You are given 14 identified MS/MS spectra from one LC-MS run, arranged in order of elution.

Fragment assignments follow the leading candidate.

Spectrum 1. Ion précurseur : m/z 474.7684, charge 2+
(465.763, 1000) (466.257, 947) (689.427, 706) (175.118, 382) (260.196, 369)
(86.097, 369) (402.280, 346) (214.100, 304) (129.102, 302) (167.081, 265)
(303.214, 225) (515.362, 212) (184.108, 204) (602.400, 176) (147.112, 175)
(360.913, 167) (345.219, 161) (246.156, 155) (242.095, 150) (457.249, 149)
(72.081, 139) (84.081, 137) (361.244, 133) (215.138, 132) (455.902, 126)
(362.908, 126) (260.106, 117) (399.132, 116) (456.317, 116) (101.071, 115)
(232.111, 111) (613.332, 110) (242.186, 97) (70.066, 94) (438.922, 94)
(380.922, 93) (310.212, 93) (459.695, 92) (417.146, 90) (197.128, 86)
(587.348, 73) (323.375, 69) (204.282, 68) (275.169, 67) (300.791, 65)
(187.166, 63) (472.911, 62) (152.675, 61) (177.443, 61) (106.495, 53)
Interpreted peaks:
y1: 175.118
y2: 303.214
y3: 402.280
y4: 515.362
y5: 602.400
y6: 689.427
y6++: 345.219
b2: 260.106
b2-H2O: 242.095
b4-NH3: 417.146
a1: 101.071
a2: 232.111
precursor-H2O++: 465.763
precursor-NH3++: 466.257
immonium V: 72.081
immonium K-NH3: 84.081
immonium L/I: 86.097
Candidate: QMSSLVKR (0.99)

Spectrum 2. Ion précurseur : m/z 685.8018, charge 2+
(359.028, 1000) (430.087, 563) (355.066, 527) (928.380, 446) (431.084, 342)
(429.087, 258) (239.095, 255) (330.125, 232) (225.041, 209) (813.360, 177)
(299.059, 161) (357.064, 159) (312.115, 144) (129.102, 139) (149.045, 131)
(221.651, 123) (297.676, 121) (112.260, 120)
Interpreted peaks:
y7: 813.360
y8: 928.380
b3: 330.125
y1-H2O: 129.102
b3-H2O: 312.115
Candidate: EAEIDTESEGYK (0.90)

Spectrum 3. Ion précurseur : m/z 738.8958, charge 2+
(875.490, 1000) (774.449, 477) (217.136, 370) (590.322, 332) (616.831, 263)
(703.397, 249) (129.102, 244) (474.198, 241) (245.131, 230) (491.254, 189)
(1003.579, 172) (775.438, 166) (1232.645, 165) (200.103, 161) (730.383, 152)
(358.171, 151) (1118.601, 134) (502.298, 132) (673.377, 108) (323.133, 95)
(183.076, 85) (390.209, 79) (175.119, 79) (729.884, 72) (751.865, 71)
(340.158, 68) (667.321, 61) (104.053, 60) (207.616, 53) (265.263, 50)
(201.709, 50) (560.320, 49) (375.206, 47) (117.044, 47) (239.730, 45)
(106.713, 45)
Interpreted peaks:
y1: 175.119
y4: 390.209
y5: 491.254
y6: 590.322
y7: 703.397
y8: 774.449
y9: 875.490
y10: 1003.579
y10++: 502.298
y11: 1118.601
y12: 1232.645
y12++: 616.831
y13++: 673.377
b2: 245.131
b4: 474.198
a2: 217.136
precursor-H2O++: 729.884
precursor-NH3++: 730.383
int(NDK): 358.171
immonium M: 104.053
Candidate: MLNDKTAIVTGASR (0.99)

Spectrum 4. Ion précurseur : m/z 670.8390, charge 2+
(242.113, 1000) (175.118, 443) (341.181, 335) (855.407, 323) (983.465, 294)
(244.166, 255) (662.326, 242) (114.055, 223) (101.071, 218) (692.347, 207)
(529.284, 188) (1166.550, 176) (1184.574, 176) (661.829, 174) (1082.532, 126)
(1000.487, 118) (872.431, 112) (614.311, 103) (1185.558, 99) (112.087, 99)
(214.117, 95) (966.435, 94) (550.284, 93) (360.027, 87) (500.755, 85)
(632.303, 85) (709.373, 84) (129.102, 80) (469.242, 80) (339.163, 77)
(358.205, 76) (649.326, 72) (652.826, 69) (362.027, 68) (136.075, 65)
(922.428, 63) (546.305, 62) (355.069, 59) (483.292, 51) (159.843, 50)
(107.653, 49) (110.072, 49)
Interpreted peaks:
y1: 175.118
y5: 546.305
y6: 709.373
y7: 872.431
y8: 1000.487
y8++: 500.755
y9++: 550.284
y10++: 614.311
b1: 114.055
b2: 242.113
b3: 341.181
b4: 469.242
b5: 632.303
b10: 1166.550
y5-NH3: 529.284
y6-NH3: 692.347
y7-NH3: 855.407
y8-NH3: 983.465
y9-NH3: 1082.532
a2: 214.117
precursor-H2O++: 661.829
precursor-NH3++: 662.326
immonium Q: 101.071
immonium R-NH3: 112.087
immonium Y: 136.075
Candidate: [Acetyl]-AQVQYYGTGRR (0.99)

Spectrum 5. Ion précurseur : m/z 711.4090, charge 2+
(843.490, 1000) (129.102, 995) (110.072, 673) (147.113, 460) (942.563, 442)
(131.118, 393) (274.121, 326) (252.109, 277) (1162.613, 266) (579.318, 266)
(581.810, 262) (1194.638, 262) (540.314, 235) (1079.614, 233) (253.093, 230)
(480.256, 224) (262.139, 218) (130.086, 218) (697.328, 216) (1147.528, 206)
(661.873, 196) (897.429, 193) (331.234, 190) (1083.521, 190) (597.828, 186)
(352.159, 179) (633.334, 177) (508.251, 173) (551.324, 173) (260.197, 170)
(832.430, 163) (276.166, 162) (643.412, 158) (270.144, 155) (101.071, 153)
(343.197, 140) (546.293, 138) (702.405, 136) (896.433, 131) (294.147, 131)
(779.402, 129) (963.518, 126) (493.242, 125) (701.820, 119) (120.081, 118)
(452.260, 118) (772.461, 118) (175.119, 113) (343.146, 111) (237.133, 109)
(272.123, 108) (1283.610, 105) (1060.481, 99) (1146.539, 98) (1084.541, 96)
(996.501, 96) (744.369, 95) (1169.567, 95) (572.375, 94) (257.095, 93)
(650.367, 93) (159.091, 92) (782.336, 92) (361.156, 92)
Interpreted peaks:
y1: 147.113
y2: 260.197
y3: 331.234
y5: 572.375
y6: 643.412
y7: 772.461
y8: 843.490
y9: 942.563
y10: 1079.614
y10++: 540.314
y11: 1194.638
y11++: 597.828
y12++: 661.873
b3: 343.197
b4: 480.256
b5: 579.318
b6: 650.367
b7: 779.402
b9: 963.518
b10++: 546.293
b11: 1162.613
b11++: 581.810
y1-H2O: 129.102
y1-NH3: 130.086
b6-NH3: 633.334
b8-H2O: 832.430
a4: 452.260
a5: 551.324
precursor-H2O++: 702.405
int(HV): 237.133
int(DH): 253.093
int(AEA): 272.123
int(DHV): 352.159
immonium Q: 101.071
immonium H: 110.072
Candidate: VKDHVAEALQALK (0.99)
Apparently also in the isolation window: IC[Carbamidomethyl]SYAQGFAQM[Oxidation]K, 2+, precursor 710.32. Ions: b2 274.121, y2 294.147, b3 361.156, y4 493.242, y6 697.328, y8 896.433

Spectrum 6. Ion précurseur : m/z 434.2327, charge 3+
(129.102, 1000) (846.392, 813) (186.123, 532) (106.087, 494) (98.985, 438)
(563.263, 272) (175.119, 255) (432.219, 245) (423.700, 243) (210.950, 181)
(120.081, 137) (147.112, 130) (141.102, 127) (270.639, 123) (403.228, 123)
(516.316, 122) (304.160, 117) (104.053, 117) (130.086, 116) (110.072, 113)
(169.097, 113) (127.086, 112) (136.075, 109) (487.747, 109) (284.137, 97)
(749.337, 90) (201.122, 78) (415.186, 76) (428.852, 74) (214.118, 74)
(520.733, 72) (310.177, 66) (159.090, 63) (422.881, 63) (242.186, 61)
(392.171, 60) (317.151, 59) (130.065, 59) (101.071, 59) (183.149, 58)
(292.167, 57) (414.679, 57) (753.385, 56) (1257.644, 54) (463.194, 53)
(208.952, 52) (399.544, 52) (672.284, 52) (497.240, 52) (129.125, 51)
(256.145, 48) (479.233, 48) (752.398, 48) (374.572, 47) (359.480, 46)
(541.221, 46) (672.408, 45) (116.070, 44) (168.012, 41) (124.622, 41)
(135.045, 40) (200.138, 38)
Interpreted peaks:
y1: 175.119
y2: 304.160
y3: 432.219
y4: 563.263
y5: 749.337
y6: 846.392
y6++: 423.700
y7++: 487.747
b2: 214.118
y7-NH3++: 479.233
b3-NH3: 310.177
a2: 186.123
int(PWMQE): 672.284
immonium Q: 101.071
immonium M: 104.053
immonium W: 159.090
Candidate: NVLKPWMQER (0.99)

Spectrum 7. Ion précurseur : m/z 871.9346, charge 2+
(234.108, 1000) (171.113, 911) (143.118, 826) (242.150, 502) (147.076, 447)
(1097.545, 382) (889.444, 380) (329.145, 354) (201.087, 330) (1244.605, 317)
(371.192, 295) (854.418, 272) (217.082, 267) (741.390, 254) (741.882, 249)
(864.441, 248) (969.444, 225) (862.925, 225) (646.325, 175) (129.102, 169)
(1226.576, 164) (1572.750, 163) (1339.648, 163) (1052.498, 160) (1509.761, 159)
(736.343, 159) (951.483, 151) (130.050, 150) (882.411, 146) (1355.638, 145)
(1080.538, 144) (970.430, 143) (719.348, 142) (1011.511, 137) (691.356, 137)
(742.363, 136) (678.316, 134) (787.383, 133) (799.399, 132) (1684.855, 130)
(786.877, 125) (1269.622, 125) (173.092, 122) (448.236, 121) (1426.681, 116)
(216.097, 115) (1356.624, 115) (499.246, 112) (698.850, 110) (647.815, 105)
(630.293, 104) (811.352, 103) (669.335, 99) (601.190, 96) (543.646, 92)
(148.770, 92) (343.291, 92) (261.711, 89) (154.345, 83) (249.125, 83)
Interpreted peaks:
y1: 147.076
y2: 234.108
y4: 448.236
y6: 691.356
y7: 854.418
y8: 969.444
y9: 1097.545
y10: 1244.605
y13: 1572.750
y13++: 786.877
b2: 171.113
b3: 242.150
b4: 371.192
b5: 499.246
b6: 646.325
b8: 889.444
b9: 1052.498
b12++: 698.850
b13: 1509.761
y1-NH3: 130.050
y2-H2O: 216.097
y2-NH3: 217.082
y9-NH3: 1080.538
y11-NH3: 1355.638
y11-NH3++: 678.316
y12-H2O++: 742.363
a2: 143.118
precursor-H2O++: 862.925
int(AE-CO): 173.092
int(AE): 201.087
int(AEQ): 329.145
y13++ iso1: 787.383
Candidate: AVAEQFKDYKDTLSQ (0.99)

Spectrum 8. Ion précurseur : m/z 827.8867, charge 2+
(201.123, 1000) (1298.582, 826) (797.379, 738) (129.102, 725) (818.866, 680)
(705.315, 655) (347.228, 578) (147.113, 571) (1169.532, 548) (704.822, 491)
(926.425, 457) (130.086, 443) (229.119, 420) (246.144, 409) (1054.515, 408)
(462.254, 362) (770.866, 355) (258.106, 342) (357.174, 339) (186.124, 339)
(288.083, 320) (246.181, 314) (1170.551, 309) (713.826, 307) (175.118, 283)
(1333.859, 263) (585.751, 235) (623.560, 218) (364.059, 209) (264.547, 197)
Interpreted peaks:
y1: 147.113
y2: 246.181
y3: 347.228
y4: 462.254
y7: 797.379
y8: 926.425
y9: 1054.515
y10: 1169.532
y11: 1298.582
y12++: 713.826
b2: 229.119
b3: 357.174
y1-H2O: 129.102
y1-NH3: 130.086
y12-H2O++: 704.822
y12-NH3++: 705.315
a2: 201.123
precursor-H2O++: 818.866
int(QE): 258.106
Candidate: DLQEDKEGMFDTVK (0.99)

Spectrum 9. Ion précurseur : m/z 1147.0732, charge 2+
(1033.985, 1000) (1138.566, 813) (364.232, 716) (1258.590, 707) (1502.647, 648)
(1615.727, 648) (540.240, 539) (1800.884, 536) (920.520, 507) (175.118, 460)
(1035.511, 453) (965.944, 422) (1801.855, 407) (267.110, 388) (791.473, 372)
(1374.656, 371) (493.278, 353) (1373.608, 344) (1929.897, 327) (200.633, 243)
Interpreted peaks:
y1: 175.118
y4: 540.240
y10: 1258.590
y11: 1373.608
y12: 1502.647
y13: 1615.727
y15: 1800.884
y16: 1929.897
y17++: 1033.985
b3: 364.232
b4: 493.278
b7: 791.473
b8: 920.520
precursor-NH3++: 1138.566
Candidate: LIHEGKLEDINTYQVSYDR (0.90)

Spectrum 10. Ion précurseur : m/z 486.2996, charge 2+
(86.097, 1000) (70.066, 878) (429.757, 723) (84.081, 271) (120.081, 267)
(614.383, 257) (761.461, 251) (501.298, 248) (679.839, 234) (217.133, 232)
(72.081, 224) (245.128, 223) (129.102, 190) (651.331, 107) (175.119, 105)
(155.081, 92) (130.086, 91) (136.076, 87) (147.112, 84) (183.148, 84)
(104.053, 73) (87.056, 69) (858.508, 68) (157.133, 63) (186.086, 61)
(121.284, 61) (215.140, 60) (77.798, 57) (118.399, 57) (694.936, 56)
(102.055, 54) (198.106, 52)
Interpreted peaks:
y1: 147.112
y5: 501.298
y6: 614.383
y7: 761.461
y8: 858.508
y8++: 429.757
y1-H2O: 129.102
y1-NH3: 130.086
a2: 183.148
int(GP): 155.081
int(PF-CO): 217.133
int(PF): 245.128
immonium P: 70.066
immonium K-NH3: 84.081
immonium L/I: 86.097
immonium F: 120.081
Candidate: IPFIGPISK (0.99)

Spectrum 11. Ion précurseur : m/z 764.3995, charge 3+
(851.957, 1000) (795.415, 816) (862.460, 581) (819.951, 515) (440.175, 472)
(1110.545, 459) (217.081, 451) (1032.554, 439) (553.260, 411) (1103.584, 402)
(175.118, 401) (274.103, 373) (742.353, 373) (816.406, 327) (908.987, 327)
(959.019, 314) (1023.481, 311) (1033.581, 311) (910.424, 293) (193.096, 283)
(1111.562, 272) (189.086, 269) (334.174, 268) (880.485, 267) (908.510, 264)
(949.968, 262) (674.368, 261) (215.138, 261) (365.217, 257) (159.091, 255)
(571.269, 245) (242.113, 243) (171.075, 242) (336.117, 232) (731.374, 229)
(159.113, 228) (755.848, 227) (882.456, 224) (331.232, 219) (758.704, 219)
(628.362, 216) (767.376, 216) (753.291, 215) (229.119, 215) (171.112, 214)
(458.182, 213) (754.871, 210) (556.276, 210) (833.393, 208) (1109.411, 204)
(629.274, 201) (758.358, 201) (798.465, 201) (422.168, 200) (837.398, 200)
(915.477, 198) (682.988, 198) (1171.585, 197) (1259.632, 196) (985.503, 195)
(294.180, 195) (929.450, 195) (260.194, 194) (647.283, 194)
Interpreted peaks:
y2: 260.194
y3: 331.232
y8: 862.460
y14++: 731.374
y16++: 795.415
y17++: 851.957
y18++: 908.510
y19++: 959.019
b2: 217.081
b3: 274.103
b13: 1259.632
y8-CH4SO: 798.465
y17-CH4SO++: 819.951
b5-H2O: 458.182
b6-H2O: 571.269
b16-NH3++: 742.353
a2: 189.086
Candidate: TDGTTILGADDKAGLAAM[Oxidation]LEAIK (0.99)

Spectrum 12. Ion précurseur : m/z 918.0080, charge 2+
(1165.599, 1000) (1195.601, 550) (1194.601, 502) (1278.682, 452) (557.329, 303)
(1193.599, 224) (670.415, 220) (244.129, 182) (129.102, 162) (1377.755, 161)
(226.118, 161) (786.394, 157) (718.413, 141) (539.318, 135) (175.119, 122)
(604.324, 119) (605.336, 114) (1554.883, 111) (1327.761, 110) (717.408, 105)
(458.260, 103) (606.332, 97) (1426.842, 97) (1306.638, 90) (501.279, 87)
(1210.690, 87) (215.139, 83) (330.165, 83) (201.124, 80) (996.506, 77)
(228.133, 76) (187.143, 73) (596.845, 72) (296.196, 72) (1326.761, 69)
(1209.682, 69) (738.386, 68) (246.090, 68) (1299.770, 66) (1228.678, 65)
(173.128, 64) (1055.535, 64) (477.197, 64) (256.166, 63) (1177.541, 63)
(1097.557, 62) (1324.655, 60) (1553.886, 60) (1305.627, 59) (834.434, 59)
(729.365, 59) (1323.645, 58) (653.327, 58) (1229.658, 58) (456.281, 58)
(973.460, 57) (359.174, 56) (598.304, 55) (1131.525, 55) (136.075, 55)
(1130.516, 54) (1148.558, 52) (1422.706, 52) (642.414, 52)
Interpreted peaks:
y1: 175.119
y10: 1165.599
y11: 1278.682
y12: 1377.755
b2: 215.139
b3: 330.165
b4: 458.260
b5: 557.329
b6: 670.415
b5-H2O: 539.318
a2: 187.143
a6: 642.414
int(GIG): 228.133
int(LDKV): 456.281
immonium Y: 136.075
Candidate: TLDKVLPYLENGIGFR (0.90)

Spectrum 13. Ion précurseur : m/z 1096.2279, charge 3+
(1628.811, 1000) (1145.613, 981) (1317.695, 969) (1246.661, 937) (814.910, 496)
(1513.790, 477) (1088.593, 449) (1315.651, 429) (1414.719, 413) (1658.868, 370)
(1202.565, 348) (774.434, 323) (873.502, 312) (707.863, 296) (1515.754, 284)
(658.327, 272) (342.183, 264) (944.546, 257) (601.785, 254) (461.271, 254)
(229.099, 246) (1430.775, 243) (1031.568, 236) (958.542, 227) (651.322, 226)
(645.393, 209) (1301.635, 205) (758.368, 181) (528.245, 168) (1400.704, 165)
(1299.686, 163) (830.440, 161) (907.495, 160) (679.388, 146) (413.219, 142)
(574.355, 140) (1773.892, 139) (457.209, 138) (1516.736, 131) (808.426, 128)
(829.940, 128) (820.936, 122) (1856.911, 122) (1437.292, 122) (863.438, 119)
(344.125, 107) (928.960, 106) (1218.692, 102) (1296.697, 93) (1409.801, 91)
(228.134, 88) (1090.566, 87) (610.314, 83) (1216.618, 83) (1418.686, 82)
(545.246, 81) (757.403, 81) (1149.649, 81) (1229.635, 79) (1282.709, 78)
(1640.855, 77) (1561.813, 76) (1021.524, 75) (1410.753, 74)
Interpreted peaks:
y4: 461.271
y5: 574.355
y6: 645.393
y7: 774.434
y8: 873.502
y9: 944.546
y10: 1031.568
y11: 1088.593
y12: 1145.613
y13: 1246.661
y14: 1317.695
y15: 1430.775
y16: 1561.813
y17: 1658.868
y17++: 829.940
y18: 1773.892
b10: 1202.565
b10++: 601.785
b11: 1315.651
b11++: 658.327
b12: 1414.719
b12++: 707.863
b13: 1513.790
b13++: 757.403
b14: 1628.811
b14++: 814.910
b15++: 863.438
b16: 1856.911
b16++: 928.960
y13-NH3: 1229.635
y14-H2O: 1299.686
y17-H2O: 1640.855
y17-H2O++: 820.936
precursor-NH3+++: 1090.566
int(PM): 229.099
int(PML): 342.183
int(DPM): 344.125
int(PMLA): 413.219
int(DPML): 457.209
y17++ iso1: 830.440
Candidate: LPSDVEEREFIVVDPMLATGGSAVEAINSLK (0.90)
Apparently also in the isolation window: AGVADPVIESLKEAGIEVVLFNKVEPNPPVR, 3+, precursor 1096.28. Ions: b3 228.134, b7 610.314, y6 679.388, y7 808.426, y8 907.495, y11 1296.697

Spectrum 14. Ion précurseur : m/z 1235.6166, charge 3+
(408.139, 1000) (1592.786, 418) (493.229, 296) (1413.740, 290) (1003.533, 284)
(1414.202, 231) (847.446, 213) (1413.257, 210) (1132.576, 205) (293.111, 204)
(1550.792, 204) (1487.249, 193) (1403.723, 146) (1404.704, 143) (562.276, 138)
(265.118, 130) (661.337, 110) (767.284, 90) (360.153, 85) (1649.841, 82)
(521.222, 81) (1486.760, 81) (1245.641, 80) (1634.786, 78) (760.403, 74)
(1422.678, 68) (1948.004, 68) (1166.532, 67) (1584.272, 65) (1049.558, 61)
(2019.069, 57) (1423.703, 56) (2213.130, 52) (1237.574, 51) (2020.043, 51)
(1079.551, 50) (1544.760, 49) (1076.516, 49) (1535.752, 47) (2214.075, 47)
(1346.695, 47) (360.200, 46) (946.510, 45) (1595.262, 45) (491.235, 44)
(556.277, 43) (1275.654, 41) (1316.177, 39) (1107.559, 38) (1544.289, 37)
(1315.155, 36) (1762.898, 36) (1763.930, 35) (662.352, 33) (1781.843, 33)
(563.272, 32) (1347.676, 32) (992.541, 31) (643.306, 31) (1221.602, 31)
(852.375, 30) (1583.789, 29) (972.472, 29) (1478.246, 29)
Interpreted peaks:
y3: 360.200
y4: 491.235
y5: 562.276
y6: 661.337
y7: 760.403
y8: 847.446
y9: 946.510
y10: 1003.533
y11: 1132.576
y12: 1245.641
y13: 1346.695
y14: 1403.723
y15: 1550.792
y16: 1649.841
y19: 1948.004
y20: 2019.069
y22: 2213.130
y26++: 1315.155
y28++: 1413.257
y29++: 1486.760
y30++: 1544.289
y31++: 1592.786
b2: 293.111
b3: 408.139
b4: 521.222
y28-NH3++: 1404.704
y29-NH3++: 1478.246
y30-NH3++: 1535.752
y31-H2O++: 1583.789
y31-NH3++: 1584.272
y34-NH3++: 1762.898
b23-H2O++: 1221.602
a2: 265.118
a4: 493.229
int(PDF): 360.153
int(PDFPV): 556.277
int(PDFPVS): 643.306
Candidate: YEDIPDFPVSTVEGHAGQLVFGTLEGVSVVAMQGR (0.99)

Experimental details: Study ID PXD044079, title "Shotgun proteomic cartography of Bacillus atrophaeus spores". The biological source of the sample is Bacillus atrophaeus ATCC 9372. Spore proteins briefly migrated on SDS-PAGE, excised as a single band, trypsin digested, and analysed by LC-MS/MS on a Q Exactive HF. The protease used was trypsin. Mass spectrometer used: Q Exactive HF.